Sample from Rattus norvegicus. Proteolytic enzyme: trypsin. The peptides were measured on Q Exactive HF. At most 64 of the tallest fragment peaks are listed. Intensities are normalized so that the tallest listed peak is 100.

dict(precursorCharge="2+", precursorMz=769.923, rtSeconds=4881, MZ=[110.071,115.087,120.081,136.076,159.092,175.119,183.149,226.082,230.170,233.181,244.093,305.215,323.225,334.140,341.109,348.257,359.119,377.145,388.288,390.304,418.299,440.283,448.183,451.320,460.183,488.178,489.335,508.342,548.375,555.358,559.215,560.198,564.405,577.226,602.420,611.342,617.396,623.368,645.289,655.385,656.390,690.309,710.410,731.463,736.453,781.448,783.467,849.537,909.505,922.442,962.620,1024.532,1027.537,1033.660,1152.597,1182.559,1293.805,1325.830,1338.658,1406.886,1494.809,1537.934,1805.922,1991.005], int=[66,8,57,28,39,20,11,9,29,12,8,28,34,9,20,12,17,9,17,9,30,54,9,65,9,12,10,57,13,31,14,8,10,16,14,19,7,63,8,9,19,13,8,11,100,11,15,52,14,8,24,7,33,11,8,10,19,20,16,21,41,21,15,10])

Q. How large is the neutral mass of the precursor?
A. Computed: 1537.831 Da. Method: (m/z − 1.00728) × 2.

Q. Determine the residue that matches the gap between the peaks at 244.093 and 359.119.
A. The gap comes to 115.026. The residue that fits is aspartate (D), residue mass 115.027.

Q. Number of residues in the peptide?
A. Length: 11 residues.

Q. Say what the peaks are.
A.
451.320,y1 +K[+304.2071]
508.342,y2 +G
623.368,y3 +D
736.453,y4 +I
849.537,y5 +I
962.620,y6 +L
1033.660,y7 +A
244.093,b2 +EN
359.119,b3 +D
577.226,b5 +FA
690.309,b6 +L
226.082,b2-H2O
341.109,b3-H2O
488.178,b4-H2O
559.215,b5-H2O
560.198,b5-NH3
334.140,DFA internal
377.145,NDF internal
448.183,NDFA internal
120.081,F immonium
305.215,cleaved tag

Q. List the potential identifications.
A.
1. ENDFALIIDGK[+304.2071], probability 99%

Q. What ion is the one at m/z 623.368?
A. The annotation at m/z 623.368 is y3, which stands for the last 3 residues (DGK), charge 1+.

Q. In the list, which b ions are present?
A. b2, b3, b5 and b6.